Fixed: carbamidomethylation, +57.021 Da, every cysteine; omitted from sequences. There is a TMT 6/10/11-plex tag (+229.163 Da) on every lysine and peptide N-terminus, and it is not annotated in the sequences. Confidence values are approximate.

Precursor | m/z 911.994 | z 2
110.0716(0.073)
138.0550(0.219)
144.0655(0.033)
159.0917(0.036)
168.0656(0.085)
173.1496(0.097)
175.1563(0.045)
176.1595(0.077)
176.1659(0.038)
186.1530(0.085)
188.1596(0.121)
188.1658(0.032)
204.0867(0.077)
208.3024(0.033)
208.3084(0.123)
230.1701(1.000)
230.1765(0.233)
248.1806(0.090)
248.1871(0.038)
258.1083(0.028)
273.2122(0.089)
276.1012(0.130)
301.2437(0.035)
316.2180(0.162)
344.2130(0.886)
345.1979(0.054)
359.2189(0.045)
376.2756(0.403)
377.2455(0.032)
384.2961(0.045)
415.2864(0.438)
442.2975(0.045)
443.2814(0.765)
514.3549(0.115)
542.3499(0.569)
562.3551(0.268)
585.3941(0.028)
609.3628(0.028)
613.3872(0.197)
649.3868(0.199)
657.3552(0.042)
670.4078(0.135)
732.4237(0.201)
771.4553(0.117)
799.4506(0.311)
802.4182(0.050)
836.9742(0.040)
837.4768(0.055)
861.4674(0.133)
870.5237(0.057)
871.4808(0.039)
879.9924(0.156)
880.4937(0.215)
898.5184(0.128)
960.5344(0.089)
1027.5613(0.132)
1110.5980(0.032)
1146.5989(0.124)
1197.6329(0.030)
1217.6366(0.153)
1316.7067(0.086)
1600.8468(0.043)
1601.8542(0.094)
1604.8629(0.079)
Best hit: NVVAGEVEM[Oxidation]SWK (confident)
Modified residues: oxidation on M9 | Theoretical neutral mass: 1821.9701 Da | Bond coverage: 11 of 11 | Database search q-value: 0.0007 | Neutral mass: 1821.973 Da | Order not shown by the fragments: none
Ions assigned:
230.1701,cleaved tag
344.2130,b1
443.2814,b2
542.3499,b3
415.2864,a2
376.2756,y1
799.4506,b6
562.3551,y2
880.4937,prec-CH4SO^2+ M+1
732.4237,y4-CH4SO
649.3868,y3
613.3872,b4
316.2180,a1
879.9924,prec-CH4SO^2+
1217.6366,y9-CH4SO
670.4078,b5
861.4674,y5-CH4SO
1027.5613,b8
898.5184,b7
1146.5989,y8-CH4SO
771.4553,a6
514.3549,a3
960.5344,y6-CH4SO
1316.7067,y10-CH4SO
870.5237,a7
159.0917,immonium W
1110.5980,b9-CH4SO
1197.6329,b10-CH4SO
585.3941,a4
258.1083,internal-AGE

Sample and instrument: The biological source of the sample is Homo sapiens. Sample details: run type: fraction series; material: cells; fraction: 5. The protease here was trypsin. For these measurements the instrument was Q Exactive HF and fragmentation was done by HCD.